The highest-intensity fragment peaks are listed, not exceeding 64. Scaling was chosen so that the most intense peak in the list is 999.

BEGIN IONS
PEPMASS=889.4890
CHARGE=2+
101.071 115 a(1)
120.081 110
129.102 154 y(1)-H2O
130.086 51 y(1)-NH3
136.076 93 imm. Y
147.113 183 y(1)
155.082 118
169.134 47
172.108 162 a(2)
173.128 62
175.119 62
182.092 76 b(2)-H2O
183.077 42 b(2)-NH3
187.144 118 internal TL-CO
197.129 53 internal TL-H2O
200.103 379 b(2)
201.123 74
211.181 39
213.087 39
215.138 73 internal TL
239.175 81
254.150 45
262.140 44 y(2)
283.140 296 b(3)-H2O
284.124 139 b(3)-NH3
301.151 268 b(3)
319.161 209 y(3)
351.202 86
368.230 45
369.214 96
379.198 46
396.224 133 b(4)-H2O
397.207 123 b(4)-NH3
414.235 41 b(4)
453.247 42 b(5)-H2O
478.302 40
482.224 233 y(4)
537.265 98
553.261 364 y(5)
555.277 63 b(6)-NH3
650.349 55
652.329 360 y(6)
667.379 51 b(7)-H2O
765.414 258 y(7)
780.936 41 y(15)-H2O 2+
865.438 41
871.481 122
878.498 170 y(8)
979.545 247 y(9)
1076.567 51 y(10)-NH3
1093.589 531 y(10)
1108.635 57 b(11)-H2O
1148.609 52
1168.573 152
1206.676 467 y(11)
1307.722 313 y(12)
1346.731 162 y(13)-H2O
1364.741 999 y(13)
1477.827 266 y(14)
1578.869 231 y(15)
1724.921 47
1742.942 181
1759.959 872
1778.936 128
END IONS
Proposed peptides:
* QATLGTLNTLIVAYGDK: near certain
Molecular formula: C79H132N20O26 | Theoretical neutral mass: 1776.9622 Da | Bonds covered: 15 of 16 | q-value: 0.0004

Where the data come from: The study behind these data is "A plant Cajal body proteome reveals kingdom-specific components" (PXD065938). Source organism: Nicotiana benthamiana. Experimental condition: material: leaf nuclear fractions and isolated Cajal bodies; extract: fluorescence-activated sorted nuclei and particles, crosslink reversed; method: label-free, Orbitrap Exploris 480, top20 HCD; pooled peak list. Proteins were proteolysed with trypsin. Note that fragments of known charge are reported as if singly charged.